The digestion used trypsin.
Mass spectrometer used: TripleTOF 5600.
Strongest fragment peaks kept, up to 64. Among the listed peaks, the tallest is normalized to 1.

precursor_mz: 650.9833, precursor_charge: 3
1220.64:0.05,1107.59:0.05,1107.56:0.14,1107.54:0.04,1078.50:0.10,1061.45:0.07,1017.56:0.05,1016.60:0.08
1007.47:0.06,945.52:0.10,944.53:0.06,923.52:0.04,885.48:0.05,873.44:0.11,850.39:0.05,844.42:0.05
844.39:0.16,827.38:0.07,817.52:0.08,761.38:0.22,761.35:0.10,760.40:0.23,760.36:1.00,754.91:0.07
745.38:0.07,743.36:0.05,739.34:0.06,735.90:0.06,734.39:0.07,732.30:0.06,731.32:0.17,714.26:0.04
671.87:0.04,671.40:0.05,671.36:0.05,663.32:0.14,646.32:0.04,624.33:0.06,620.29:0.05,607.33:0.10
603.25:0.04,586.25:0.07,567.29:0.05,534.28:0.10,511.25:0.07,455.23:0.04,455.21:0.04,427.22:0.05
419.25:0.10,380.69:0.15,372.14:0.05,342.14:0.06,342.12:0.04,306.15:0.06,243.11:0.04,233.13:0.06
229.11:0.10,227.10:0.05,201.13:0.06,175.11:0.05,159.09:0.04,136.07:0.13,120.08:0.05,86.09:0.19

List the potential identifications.
VEMENQIYAIPEDIMR (high)

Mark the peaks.
y6 760.36, b6 731.32, b7 844.39, y6++ 380.69, y9 1107.56, y5 663.32, y7 873.44, y3 419.25, b2 229.11, b9 1078.50, y4 534.28, b9-NH3 1061.45, a2 201.13, b8 1007.47, y10 1220.64, y6-NH3 743.36, b6-NH3 714.26, b5 603.25

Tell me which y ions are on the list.
y3, y4, y5, y6, y7, y9 and y10.

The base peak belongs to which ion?
The ion y6 gives the peak at m/z 760.36; it corresponds to the last 6 residues (PEDIMR), charge 1+.

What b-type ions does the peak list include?
b2, b5, b6, b7, b8 and b9.